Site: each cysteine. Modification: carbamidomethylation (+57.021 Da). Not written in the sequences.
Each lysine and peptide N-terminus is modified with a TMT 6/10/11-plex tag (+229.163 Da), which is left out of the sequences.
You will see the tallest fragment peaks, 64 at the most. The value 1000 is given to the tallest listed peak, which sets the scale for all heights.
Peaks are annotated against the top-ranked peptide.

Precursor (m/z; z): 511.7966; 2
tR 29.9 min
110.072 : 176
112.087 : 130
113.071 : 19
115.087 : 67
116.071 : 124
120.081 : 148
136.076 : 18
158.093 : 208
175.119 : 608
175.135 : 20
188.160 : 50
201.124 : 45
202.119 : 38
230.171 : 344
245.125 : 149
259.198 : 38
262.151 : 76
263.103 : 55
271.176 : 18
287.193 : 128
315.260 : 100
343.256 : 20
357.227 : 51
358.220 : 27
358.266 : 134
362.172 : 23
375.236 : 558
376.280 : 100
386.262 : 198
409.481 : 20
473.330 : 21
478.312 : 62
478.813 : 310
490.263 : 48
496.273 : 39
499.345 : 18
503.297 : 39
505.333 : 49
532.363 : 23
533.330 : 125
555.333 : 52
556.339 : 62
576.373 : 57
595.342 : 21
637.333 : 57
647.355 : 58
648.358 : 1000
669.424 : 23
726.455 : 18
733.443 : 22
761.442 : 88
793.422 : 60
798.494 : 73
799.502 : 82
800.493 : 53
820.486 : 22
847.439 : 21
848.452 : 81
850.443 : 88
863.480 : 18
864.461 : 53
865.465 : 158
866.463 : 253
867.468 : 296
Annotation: 112.087 imm. R-NH3, 120.081 imm. F, 158.093 y1-NH3+, 175.119 y1+, 201.124 int LS, 230.171 tag ion, 245.125 y2-NH3+, 259.198 a1+, 262.151 y2+, 263.103 int FD, 287.193 b1+, 357.227 y3-H2O+, 358.266 a2+, 362.172 int VFD, 375.236 y3+, 386.262 b2+, 490.263 y4+, 505.333 a3+, 533.330 b3+, 637.333 y5+, 648.358 b4+, 733.443 a5+, 761.442 b5+
Leading candidate: GVFDLSR
Confidence in the match: confident, 99%
Molecular formula: C43[13C]4H76N11[15N]O13 | Calculated mass: 1021.5759 Da | Mass error: +2.6 ppm | Bond coverage: 6 of 6 | From protein: Tenascin-X (TNXB, P22105)

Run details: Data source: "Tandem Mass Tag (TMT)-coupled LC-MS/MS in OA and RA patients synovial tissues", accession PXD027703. Species: Homo sapiens. Recorded for this sample: run type: fraction series; material: synovial tissue; mixed groups: rheumatoid arthritis pools and osteoarthritis pools; extract: high pH reversed-phase peptide fraction. The proteins were cleaved with trypsin. The spectra come from Q Exactive, and fragmentation was by HCD.